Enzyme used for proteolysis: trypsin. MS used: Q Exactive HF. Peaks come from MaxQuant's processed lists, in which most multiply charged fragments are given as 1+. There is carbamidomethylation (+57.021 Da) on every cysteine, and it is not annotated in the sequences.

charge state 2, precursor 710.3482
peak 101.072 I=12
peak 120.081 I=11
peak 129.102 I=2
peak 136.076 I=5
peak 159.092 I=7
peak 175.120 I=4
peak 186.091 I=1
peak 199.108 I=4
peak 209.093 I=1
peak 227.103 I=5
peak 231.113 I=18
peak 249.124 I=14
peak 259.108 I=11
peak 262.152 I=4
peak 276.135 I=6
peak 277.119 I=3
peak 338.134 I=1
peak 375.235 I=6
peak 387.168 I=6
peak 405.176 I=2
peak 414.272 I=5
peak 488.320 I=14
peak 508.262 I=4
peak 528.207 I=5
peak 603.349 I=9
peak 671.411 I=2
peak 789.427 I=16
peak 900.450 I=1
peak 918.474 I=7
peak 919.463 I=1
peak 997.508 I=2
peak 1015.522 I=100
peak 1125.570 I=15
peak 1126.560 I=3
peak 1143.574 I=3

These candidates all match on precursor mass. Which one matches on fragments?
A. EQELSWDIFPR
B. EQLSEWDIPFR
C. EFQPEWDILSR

C: EFQPEWDILSR.

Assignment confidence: secure, 99%
Fragment matches:
- 101.072: Imm-Q
- 120.081: Imm-F
- 159.092: Imm-W
- 175.120: y1
- 199.108: int PE-CO
- 209.093: int PE-H2O
- 227.103: int PE
- 249.124: a2
- 259.108: b2-H2O
- 262.152: y2
- 276.135: int FQ
- 277.119: b2
- 375.235: y3
- 387.168: b3-H2O
- 405.176: b3
- 488.320: y4
- 508.262: y8^2
- 528.207: int PEWD
- 603.349: y5
- 789.427: y6
- 900.450: y7-H2O
- 918.474: y7
- 997.508: y8-H2O
- 1015.522: y8
- 1125.570: y9-H2O
- 1126.560: y9-NH3
- 1143.574: y9